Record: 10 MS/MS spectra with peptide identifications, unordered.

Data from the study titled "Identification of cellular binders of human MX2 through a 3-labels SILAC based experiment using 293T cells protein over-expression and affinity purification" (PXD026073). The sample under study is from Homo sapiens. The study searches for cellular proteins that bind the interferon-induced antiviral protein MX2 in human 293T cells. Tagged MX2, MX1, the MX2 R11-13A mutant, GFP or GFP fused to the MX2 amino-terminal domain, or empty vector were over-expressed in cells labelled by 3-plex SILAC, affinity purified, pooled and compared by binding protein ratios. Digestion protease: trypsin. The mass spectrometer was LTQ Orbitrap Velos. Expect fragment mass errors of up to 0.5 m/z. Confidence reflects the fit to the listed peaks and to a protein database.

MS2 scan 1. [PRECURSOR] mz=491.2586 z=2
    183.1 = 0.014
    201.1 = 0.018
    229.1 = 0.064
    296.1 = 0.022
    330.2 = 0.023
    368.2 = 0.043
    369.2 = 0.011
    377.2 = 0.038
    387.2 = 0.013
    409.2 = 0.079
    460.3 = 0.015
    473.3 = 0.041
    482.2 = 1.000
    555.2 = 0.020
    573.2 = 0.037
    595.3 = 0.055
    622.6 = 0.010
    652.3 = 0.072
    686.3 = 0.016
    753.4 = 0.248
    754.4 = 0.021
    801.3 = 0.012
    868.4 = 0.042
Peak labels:
y2: 296.1
y3: 409.2
y4: 595.3
y5: 652.3
y6: 753.4
y6++: 377.2
y7: 868.4
b2: 229.1
b3: 330.2
b4: 387.2
b5: 573.2
b6: 686.3
b7: 801.3
y6-H2O++: 368.2
b5-H2O: 555.2
a2: 201.1
precursor-H2O++: 482.2
y6 M+1: 754.4
Possible peptides:
1) IDTGWLDR[Label:13C(6)]: 0.99
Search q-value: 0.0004; Stretches of unproven order: none

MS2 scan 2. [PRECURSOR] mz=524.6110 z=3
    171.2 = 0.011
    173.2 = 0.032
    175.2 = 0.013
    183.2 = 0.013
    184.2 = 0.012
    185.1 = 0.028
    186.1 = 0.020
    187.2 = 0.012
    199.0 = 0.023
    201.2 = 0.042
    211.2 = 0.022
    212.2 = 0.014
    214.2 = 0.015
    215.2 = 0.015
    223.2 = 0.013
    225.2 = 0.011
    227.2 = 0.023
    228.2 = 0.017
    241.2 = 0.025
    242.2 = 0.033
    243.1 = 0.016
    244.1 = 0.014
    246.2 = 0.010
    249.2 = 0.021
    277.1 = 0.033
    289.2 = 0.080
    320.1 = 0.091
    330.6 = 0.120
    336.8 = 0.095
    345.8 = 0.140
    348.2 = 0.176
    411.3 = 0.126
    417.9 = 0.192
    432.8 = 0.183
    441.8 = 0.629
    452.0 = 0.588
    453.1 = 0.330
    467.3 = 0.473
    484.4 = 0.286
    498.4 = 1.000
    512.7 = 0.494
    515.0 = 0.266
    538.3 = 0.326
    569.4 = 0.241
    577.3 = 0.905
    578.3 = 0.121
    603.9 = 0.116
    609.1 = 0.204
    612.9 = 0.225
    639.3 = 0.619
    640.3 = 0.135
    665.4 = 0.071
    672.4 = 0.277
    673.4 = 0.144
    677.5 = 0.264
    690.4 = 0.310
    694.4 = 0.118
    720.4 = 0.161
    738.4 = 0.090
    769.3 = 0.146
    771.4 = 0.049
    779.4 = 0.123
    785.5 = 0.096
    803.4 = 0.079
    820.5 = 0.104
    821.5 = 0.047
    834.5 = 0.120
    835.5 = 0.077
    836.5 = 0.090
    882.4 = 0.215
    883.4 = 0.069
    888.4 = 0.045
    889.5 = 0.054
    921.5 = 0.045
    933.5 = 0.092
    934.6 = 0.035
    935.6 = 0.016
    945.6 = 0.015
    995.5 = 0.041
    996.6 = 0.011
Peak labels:
y1: 185.1
y2: 348.2
y4: 577.3
y4++: 289.2
y5: 690.4
y5++: 345.8
y6: 803.4
b2: 201.2
b5: 538.3
b7: 769.3
b8: 882.4
b8++: 441.8
b9: 995.5
b9++: 498.4
b11++: 612.9
b12++: 694.4
y5-H2O: 672.4
y6-H2O: 785.5
y11-H2O++: 677.5
b3-H2O: 320.1
b8-H2O++: 432.8
b11-H2O++: 603.9
a2: 173.2
y4 M+1: 578.3
y5-H2O M+1: 673.4
b8 M+1: 883.4
b9 M+1: 996.6
Possible peptides:
1) TVHSLAC[Carbamidomethyl]LLTQYR[Label:13C(6)15N(4)]: 0.99
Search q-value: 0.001; Stretches of unproven order: T1-V2, H3-L5, A6-C7, T10-Q11

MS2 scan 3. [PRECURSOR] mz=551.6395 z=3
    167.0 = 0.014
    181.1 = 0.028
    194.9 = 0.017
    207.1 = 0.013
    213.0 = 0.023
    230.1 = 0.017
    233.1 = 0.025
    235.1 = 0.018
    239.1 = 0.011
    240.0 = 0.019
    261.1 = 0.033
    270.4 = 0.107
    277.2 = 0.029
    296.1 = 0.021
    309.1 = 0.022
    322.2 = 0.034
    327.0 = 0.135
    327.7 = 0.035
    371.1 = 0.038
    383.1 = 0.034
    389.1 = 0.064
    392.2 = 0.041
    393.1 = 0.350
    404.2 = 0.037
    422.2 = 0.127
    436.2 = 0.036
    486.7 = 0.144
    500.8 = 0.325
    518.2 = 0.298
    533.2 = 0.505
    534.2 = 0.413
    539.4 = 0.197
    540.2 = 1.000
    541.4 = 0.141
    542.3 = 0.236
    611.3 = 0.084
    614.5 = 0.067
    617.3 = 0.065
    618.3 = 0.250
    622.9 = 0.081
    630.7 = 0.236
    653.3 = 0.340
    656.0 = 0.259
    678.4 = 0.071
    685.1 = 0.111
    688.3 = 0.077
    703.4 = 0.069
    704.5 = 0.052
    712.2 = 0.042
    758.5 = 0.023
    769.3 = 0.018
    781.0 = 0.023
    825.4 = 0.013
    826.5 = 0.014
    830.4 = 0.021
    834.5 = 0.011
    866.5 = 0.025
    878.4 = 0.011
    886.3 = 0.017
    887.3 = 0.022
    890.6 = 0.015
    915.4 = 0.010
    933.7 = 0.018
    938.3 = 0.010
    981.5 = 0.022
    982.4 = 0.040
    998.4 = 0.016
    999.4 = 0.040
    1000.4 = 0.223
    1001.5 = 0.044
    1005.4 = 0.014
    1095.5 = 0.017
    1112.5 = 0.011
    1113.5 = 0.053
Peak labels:
y1: 181.1
y2: 296.1
y3: 393.1
y4: 540.2
y4++: 270.4
y5: 653.3
y5++: 327.0
y9++: 518.2
y12++: 703.4
b5: 618.3
b7: 830.4
b8: 887.3
b9: 1000.4
b9++: 500.8
b10: 1113.5
b11++: 630.7
b9-H2O: 982.4
b9 M+1: 1001.5
Possible peptides:
1) DK[Label:2H(4)]WLAPDGLIFPDR[Label:13C(6)]: 0.99
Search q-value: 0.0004; Stretches of unproven order: D1-K2, W3-A5, P6-D7

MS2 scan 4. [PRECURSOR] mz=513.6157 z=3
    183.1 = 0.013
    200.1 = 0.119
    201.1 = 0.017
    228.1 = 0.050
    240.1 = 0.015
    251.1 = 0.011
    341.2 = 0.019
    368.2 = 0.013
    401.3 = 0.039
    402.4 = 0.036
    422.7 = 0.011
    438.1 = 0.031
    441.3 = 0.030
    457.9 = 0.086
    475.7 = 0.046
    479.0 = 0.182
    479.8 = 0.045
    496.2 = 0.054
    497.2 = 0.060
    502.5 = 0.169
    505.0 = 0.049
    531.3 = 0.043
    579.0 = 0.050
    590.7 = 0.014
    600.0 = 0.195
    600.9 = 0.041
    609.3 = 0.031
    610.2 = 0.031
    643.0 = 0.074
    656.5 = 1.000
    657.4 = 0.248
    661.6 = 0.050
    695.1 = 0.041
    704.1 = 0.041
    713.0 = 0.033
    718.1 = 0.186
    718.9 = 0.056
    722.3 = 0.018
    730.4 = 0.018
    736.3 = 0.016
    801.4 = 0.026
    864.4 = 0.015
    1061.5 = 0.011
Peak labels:
y8: 1061.5
y8++: 531.3
y9++: 600.0
y10++: 656.5
y10+++: 438.1
y11++: 713.0
y11+++: 475.7
b2: 228.1
b6: 736.3
b11++: 695.1
a2: 200.1
y7-H2O++ or b11-H2O+++: 457.9
Possible peptides:
1) NIIHEEVEK[Label:2H(4)]YEK[Label:2H(4)]: 0.99
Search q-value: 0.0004; Stretches of unproven order: V7-E11

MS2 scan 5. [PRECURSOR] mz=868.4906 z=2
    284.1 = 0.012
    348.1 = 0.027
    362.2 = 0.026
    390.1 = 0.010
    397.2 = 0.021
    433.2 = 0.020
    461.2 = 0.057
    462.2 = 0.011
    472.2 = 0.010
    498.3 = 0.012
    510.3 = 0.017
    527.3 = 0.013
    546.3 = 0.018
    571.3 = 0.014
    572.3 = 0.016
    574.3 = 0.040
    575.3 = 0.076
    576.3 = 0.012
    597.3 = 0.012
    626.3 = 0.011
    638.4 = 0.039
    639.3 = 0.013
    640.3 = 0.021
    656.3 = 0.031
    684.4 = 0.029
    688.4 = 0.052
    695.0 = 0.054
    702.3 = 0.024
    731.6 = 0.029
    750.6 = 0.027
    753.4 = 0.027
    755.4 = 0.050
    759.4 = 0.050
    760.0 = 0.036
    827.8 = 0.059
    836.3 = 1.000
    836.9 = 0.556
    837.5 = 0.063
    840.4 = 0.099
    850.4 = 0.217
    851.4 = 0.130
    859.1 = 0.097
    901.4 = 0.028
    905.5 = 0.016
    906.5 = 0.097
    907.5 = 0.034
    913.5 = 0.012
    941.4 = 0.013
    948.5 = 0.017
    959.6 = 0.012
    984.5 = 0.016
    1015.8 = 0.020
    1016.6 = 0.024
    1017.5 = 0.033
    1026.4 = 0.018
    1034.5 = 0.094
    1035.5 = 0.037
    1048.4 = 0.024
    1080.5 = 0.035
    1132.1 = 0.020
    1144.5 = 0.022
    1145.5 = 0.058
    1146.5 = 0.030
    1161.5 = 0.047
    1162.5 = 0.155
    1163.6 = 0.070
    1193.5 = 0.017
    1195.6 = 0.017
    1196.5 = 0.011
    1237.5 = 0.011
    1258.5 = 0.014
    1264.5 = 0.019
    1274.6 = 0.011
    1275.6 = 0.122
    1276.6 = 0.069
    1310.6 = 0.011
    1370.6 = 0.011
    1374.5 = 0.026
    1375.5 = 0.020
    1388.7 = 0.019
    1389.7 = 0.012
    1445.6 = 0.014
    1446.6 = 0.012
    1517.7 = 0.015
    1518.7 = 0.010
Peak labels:
y3: 362.2
y5: 575.3
y6: 688.4
y8: 906.5
y9: 1034.5
y10: 1162.5
y11++: 638.4
y12++: 695.0
y13++: 759.4
b3: 348.1
b5: 574.3
b6: 702.3
b8: 901.4
b9: 1048.4
b10: 1161.5
b12: 1374.5
y9-H2O: 1016.6
y9-NH3: 1017.5
y10-NH3: 1145.5
b6-H2O: 684.4
y11 or b11: 1275.6
precursor-H2O++: 859.1
y5 M+1: 576.3
y8 M+1: 907.5
y9 M+1: 1035.5
y10-NH3 M+1: 1146.5
y10 M+1: 1163.6
b12 M+1: 1375.5
Possible peptides:
1) AM[Oxidation]EIIQQAFINVAK[Label:13C(6)15N(2)]K[Label:13C(6)15N(2)]: 0.99
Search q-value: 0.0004; Stretches of unproven order: A1-M2, N11-V12, A13-K15

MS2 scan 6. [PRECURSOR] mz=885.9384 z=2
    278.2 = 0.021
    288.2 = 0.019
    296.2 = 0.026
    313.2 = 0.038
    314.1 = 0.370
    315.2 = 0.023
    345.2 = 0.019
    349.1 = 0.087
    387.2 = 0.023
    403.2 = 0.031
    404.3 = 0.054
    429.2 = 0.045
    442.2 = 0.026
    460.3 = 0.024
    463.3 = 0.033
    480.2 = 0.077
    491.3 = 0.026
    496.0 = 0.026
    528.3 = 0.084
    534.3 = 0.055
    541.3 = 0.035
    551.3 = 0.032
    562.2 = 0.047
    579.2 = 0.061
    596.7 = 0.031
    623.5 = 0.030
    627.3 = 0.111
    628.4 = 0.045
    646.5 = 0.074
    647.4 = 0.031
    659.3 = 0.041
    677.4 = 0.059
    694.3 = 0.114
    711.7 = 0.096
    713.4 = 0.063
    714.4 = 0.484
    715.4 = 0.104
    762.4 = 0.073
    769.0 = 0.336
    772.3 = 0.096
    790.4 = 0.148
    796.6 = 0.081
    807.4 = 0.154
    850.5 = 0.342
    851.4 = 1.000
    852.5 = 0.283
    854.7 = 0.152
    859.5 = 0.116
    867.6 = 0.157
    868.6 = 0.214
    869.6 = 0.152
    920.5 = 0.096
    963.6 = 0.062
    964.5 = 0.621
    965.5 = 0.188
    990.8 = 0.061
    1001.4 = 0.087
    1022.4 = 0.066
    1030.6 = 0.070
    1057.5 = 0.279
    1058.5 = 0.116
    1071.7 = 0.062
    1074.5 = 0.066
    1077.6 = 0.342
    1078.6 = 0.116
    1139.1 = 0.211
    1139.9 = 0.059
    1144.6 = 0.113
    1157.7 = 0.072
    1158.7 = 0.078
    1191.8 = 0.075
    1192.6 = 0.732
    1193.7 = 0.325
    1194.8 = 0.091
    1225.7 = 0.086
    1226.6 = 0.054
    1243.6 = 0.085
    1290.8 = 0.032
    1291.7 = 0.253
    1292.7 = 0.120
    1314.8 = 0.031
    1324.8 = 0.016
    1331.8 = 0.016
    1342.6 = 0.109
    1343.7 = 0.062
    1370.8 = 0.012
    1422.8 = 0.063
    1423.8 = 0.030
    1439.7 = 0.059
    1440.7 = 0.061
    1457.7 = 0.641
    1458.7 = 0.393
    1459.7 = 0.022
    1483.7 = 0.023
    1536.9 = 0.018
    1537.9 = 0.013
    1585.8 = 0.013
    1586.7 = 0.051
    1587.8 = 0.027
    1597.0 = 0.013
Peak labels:
y2: 314.1
y3: 429.2
y4: 528.3
y5: 627.3
y6: 714.4
y7: 851.4
y8: 964.5
y9: 1077.6
y10: 1192.6
y11: 1291.7
y11++: 646.5
y12: 1422.8
y13++: 769.0
y14++: 850.5
b3: 349.1
b4: 480.2
b5: 579.2
b6: 694.3
b7: 807.4
b8: 920.5
b9: 1057.5
b10: 1144.6
b11: 1243.6
b12: 1342.6
b13: 1457.7
b14: 1586.7
y2-H2O: 296.2
b4-NH3: 463.3
b5-NH3: 562.2
b6-NH3: 677.4
b7-NH3: 790.4
b11-H2O: 1225.7
b12-H2O: 1324.8
b13-H2O: 1439.7
b13-NH3: 1440.7
a5: 551.3
a12: 1314.8
y5 M+1: 628.4
y6 M+1: 715.4
y7 M+1: 852.5
y8 M+1: 965.5
b9 M+1: 1058.5
y9 M+1: 1078.6
y10 M+1: 1193.7
y11 M+1: 1292.7
b12 M+1: 1343.7
y12 M+1: 1423.8
b13 M+1: 1458.7
b14 M+1: 1587.8
Possible peptides:
1) AYNMVDIIHSVVDER[Label:13C(6)15N(4)]: 0.99
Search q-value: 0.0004; Stretches of unproven order: none

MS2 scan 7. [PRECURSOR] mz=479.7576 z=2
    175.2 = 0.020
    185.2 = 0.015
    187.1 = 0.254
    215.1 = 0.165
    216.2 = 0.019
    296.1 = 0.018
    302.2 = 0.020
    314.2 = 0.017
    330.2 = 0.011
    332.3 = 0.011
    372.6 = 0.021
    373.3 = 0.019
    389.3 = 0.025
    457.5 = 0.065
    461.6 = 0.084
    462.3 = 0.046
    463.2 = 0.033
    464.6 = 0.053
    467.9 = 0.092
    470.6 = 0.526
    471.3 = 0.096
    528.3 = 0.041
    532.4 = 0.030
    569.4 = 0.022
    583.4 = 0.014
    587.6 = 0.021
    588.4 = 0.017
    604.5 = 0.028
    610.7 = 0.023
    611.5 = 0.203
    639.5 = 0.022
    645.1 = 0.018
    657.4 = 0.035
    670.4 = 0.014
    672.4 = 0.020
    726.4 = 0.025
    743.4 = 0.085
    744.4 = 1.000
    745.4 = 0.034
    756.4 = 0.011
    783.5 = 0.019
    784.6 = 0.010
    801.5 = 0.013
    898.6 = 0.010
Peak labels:
y1: 185.2
y2: 314.2
y4: 528.3
y5: 657.4
y6: 744.4
b2: 215.1
b3: 302.2
b5: 532.4
y6-H2O: 726.4
a2: 187.1
precursor-H2O++: 470.6
y6 M+1: 745.4
Possible peptides:
1) TISETIER[Label:13C(6)15N(4)]: 0.99
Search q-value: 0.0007; Stretches of unproven order: T1-I2

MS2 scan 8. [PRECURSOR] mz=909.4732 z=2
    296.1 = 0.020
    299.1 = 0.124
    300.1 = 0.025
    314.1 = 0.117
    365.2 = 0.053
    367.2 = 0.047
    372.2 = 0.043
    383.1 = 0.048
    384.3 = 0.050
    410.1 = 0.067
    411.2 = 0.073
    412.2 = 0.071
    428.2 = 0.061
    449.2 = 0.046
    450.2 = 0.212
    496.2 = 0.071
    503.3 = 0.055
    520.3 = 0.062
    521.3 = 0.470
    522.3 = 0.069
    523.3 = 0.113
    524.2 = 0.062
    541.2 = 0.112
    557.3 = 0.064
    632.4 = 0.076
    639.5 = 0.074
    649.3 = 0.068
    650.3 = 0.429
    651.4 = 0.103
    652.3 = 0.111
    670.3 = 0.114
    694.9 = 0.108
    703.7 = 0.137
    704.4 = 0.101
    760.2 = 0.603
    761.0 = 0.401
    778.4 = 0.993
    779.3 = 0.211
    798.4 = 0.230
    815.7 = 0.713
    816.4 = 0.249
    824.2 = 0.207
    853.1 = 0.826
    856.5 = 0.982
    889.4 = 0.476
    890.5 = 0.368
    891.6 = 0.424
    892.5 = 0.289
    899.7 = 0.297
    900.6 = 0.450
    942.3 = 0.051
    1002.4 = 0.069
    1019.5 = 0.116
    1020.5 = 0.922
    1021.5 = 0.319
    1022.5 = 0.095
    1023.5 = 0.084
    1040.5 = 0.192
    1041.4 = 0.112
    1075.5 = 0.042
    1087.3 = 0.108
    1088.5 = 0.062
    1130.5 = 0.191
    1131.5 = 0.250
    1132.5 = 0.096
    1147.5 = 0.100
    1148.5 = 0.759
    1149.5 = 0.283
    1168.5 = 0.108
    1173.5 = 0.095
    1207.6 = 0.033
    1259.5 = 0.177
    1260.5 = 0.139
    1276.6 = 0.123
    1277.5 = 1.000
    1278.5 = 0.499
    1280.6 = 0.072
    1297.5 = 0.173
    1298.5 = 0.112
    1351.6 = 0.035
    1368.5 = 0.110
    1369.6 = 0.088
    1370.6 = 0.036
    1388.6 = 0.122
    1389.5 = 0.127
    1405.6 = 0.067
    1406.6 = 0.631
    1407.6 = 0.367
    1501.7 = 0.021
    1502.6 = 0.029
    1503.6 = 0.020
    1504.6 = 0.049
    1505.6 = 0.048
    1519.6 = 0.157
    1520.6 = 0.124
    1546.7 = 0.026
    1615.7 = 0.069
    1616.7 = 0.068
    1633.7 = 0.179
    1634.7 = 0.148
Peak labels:
y2: 314.1
y3: 450.2
y4: 521.3
y5: 650.3
y6: 778.4
y8: 1020.5
y9: 1148.5
y10: 1277.5
y10++: 639.5
y11: 1406.6
y12: 1519.6
y12++: 760.2
y14++: 853.1
b3: 299.1
b4: 412.2
b5: 541.2
b6: 670.3
b7: 798.4
b9: 1040.5
b10: 1168.5
b11: 1297.5
b12: 1368.5
b13: 1504.6
b14: 1633.7
y2-H2O: 296.1
y4-H2O: 503.3
y5-H2O: 632.4
y8-H2O: 1002.4
y9-H2O: 1130.5
y9-NH3: 1131.5
y10-H2O: 1259.5
y11-H2O: 1388.6
y11-NH3: 1389.5
y11-H2O++: 694.9
y12-H2O: 1501.7
y12-NH3: 1502.6
b5-H2O: 523.3
b6-H2O: 652.3
b11-NH3: 1280.6
b12-NH3: 1351.6
b14-H2O: 1615.7
a4: 384.3
precursor-H2O++: 900.6
y4 M+1: 522.3
y5 M+1: 651.4
y6 M+1: 779.3
y8 M+1: 1021.5
b9 M+1: 1041.4
y9-NH3 M+1: 1132.5
y9 M+1: 1149.5
y10 M+1: 1278.5
b11 M+1: 1298.5
b12 M+1: 1369.6
y11 M+1: 1407.6
y12-NH3 M+1: 1503.6
b13 M+1: 1505.6
y12 M+1: 1520.6
b14 M+1: 1634.7
Possible peptides:
1) IGQLEEQLEQEAK[Label:13C(6)15N(2)]ER[Label:13C(6)15N(4)]: 0.99
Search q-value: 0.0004; Stretches of unproven order: G2-Q3, L8-E9

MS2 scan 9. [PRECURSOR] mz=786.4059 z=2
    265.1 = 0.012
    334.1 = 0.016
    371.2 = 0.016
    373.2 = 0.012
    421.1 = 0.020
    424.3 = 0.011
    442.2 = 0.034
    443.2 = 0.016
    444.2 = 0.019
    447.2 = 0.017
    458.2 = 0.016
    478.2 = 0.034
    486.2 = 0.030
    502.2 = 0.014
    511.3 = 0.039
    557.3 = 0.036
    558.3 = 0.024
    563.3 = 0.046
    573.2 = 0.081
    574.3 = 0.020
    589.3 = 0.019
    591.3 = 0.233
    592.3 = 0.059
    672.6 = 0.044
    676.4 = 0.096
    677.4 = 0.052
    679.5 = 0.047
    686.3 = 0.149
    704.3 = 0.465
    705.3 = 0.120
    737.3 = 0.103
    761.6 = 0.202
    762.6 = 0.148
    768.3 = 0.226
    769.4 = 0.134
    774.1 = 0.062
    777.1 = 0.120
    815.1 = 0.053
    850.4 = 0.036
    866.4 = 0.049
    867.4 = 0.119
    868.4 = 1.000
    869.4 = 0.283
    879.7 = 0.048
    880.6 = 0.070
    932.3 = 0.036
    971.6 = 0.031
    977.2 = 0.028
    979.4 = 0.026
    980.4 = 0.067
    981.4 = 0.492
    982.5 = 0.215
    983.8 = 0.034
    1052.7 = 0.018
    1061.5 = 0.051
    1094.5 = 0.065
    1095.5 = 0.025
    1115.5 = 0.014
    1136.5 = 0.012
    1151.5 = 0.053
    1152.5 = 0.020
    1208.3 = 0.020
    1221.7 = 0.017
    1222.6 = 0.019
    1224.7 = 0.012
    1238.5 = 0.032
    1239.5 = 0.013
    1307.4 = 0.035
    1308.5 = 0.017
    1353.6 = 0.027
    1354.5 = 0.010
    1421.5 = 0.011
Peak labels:
y2: 265.1
y4: 511.3
y7: 868.4
y8: 981.4
y9: 1094.5
y10: 1151.5
y11: 1238.5
y12: 1353.6
b3: 334.1
b4: 421.1
b5: 478.2
b6: 591.3
b7: 704.3
b9: 932.3
b10: 1061.5
b12: 1307.4
y7-H2O: 850.4
b6-H2O: 573.2
b7-H2O: 686.3
a6: 563.3
a7: 676.4
precursor-H2O++: 777.1
b6-H2O M+1: 574.3
b6 M+1: 592.3
b7 M+1: 705.3
y7 M+1: 869.4
y8 M+1: 982.5
y9 M+1: 1095.5
y10 M+1: 1152.5
y11 M+1: 1239.5
b12 M+1: 1308.5
y12 M+1: 1354.5
Possible peptides:
1) AFDSGIIPMEFVNK[Label:2H(4)]: 0.99
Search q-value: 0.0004; Stretches of unproven order: A1-F2, P8-M9, F11-V12, N13-K14

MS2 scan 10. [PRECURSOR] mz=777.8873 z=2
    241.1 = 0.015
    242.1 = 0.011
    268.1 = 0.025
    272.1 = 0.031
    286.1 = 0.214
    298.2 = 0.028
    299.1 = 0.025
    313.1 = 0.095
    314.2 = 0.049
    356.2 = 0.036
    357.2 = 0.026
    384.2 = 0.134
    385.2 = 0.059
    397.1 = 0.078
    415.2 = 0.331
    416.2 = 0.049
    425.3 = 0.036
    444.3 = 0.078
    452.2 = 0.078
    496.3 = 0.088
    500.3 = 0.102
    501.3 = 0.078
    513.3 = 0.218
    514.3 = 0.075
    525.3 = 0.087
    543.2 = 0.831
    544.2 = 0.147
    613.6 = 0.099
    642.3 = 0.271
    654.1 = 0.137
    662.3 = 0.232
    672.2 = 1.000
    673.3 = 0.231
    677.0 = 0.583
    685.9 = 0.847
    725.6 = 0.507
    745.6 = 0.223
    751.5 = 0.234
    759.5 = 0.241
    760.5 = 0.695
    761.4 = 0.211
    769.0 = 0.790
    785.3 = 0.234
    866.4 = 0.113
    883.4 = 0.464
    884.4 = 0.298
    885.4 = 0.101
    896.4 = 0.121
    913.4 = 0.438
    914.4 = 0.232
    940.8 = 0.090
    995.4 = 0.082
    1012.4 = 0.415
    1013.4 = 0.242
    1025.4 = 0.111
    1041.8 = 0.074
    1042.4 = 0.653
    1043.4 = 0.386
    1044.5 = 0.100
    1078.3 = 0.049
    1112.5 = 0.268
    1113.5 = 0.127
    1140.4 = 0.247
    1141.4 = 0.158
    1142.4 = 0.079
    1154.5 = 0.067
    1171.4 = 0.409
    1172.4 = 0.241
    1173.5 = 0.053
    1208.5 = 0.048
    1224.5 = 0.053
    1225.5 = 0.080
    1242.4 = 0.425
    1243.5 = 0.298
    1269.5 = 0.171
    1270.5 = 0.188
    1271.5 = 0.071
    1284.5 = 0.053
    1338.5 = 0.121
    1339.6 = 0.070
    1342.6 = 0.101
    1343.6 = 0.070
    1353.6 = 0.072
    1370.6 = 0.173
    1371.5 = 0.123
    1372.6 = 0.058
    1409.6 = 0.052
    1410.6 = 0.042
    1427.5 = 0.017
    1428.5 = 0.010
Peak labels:
y2: 286.1
y3: 415.2
y4: 543.2
y5: 672.2
y6: 785.3
y7: 913.4
y8: 1042.4
y9: 1171.4
y10: 1242.4
y11++: 685.9
b3: 313.1
b4: 384.2
b5: 513.3
b6: 642.3
b8: 883.4
b9: 1012.4
b10: 1140.4
b11: 1269.5
y2-H2O: 268.1
y3-H2O: 397.1
y7-NH3: 896.4
y8-NH3: 1025.4
y9-NH3: 1154.5
y10-H2O: 1224.5
y10-NH3: 1225.5
b5-NH3: 496.3
b8-NH3: 866.4
b9-NH3: 995.4
a4: 356.2
a10: 1112.5
y11 or b12: 1370.6
precursor-H2O++: 769.0
y3 M+1: 416.2
b5 M+1: 514.3
y4 M+1: 544.2
y5 M+1: 673.3
b8 M+1: 884.4
y7 M+1: 914.4
b9 M+1: 1013.4
y8 M+1: 1043.4
b10 M+1: 1141.4
y9 M+1: 1172.4
y10 M+1: 1243.5
Possible peptides:
1) LAQAEEQLEQETR[Label:13C(6)15N(4)]: 0.99
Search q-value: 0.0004; Stretches of unproven order: L1-A2, T12-R13